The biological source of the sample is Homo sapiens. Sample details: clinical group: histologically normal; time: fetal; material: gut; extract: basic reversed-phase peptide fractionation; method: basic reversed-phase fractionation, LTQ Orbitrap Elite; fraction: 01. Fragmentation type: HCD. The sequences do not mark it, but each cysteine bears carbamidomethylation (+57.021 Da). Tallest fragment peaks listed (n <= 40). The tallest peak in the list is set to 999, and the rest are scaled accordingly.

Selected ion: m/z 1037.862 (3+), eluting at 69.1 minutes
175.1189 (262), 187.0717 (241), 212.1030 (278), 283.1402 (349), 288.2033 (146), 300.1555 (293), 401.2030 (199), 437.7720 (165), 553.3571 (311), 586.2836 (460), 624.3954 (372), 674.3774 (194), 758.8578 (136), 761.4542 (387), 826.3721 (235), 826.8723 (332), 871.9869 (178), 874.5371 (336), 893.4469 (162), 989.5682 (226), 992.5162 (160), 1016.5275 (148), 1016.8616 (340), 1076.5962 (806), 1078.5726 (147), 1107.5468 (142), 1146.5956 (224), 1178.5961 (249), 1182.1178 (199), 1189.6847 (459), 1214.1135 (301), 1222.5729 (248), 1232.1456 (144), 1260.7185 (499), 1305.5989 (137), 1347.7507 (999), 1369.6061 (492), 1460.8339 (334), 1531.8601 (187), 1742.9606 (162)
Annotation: 175.1189 y1; 187.0717 b2; 212.1030 internal-PN; 283.1402 internal-PNA; 288.2033 y2; 300.1555 b3; 401.2030 b4; 437.7720 y7++; 553.3571 y4; 586.2836 b6; 624.3954 y5; 674.3774 y12++; 761.4542 y6; 826.3721 b16++; 826.8723 b16++ iso1; 871.9869 y16++; 874.5371 y7; 893.4469 b9; 989.5682 y8; 992.5162 b10; 1016.5275 prec-CH4SO+++; 1016.8616 prec-CH4SO+++ iso1; 1076.5962 y9; 1107.5468 b11; 1146.5956 y21-CH4SO++; 1178.5961 y21++; 1182.1178 y22-CH4SO++; 1189.6847 y10; 1214.1135 y22++; 1222.5729 b12; 1260.7185 y11; 1305.5989 b13-CH4SO; 1347.7507 y12; 1369.6061 b13; 1460.8339 y13; 1531.8601 y14; 1742.9606 y16
Rank 1: DALTNAVAHVDDM[+15.9949]PNALSALSDLHAHKLR 99%
Modifications: oxidation on M13 | Formula: C132H215N41O44S | Calculated monoisotopic mass: 3110.5567 Da | Share of listed intensity explained: 96% | From protein: Hemoglobin subunit alpha (HBA1, P69905) | Residues: 65-93 | Precursor neutral mass: 3110.564 Da